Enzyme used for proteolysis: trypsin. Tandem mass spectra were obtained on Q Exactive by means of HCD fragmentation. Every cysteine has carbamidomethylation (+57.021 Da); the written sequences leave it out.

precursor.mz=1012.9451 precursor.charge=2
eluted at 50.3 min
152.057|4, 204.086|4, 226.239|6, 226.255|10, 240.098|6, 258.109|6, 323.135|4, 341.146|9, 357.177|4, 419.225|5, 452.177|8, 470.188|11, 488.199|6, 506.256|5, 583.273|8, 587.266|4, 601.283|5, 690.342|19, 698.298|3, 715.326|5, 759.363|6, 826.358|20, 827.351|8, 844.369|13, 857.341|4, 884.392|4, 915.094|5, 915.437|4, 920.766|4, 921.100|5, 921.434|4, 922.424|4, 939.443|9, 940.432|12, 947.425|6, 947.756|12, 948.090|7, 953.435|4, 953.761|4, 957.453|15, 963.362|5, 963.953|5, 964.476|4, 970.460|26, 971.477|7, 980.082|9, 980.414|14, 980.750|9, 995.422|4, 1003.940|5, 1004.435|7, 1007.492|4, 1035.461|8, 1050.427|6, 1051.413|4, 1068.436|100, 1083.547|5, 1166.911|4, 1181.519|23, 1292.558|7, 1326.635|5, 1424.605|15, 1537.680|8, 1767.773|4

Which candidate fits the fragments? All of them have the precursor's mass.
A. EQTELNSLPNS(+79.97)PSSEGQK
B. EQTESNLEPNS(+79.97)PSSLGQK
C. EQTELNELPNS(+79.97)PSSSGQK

C fits best.

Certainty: almost certain
What each peak is:
419.225  y4
506.256  y5
690.342  y7
857.341  y8
1068.436  y10
1181.519  y11
1424.605  y13
1537.680  y14
1767.773  y16
884.392  y16^2
258.109  b2
488.199  b4
601.283  b5
715.326  b6
844.369  b7
957.453  b8
759.363  y8-98
970.460  y10-98
1050.427  y10-18
1051.413  y10-17
1083.547  y11-98
1292.558  y12-18
1326.635  y13-98
240.098  b2-18
341.146  b3-18
470.188  b4-18
583.273  b5-18
698.298  b6-17
826.358  b7-18
939.443  b8-18
940.432  b8-17
963.953  prec-98^2
1003.940  prec-18^2
1004.435  prec-17^2
357.177  int(ELN)